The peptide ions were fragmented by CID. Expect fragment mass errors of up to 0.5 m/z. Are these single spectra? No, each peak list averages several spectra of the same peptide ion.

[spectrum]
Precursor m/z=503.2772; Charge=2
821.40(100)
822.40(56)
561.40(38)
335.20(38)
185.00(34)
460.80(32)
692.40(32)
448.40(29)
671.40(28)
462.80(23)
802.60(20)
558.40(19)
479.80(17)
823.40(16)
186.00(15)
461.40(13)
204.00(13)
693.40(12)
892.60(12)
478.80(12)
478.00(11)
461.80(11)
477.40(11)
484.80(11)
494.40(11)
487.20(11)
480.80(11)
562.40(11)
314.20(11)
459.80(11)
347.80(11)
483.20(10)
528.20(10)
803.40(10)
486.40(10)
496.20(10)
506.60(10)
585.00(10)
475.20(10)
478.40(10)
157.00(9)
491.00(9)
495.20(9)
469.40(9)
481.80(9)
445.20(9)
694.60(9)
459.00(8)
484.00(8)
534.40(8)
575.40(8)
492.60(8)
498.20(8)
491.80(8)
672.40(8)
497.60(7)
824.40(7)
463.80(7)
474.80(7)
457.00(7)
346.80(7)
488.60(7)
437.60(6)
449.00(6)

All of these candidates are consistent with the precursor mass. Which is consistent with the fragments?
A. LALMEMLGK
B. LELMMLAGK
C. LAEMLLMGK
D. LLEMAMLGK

Candidate C: LAEMLLMGK. How many b and y ions match? 7 for A, 4 for B, 14 for C and 6 for D.

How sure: 0.99
Peak annotations: y7 821.40 | y7 13C 822.40 | y5 561.40 | y3 335.20 | b2 185.00 | y6 692.40 | y4 448.40 | b6 671.40 | b7 802.60 | b5 558.40 | y2 204.00 | y6 13C 693.40 | y8 892.60 | p-H2O++ 494.40 | y5 13C 562.40 | b3 314.20 | b7 13C 803.40 | b4 445.20 | b6 13C 672.40 | y6++ 346.80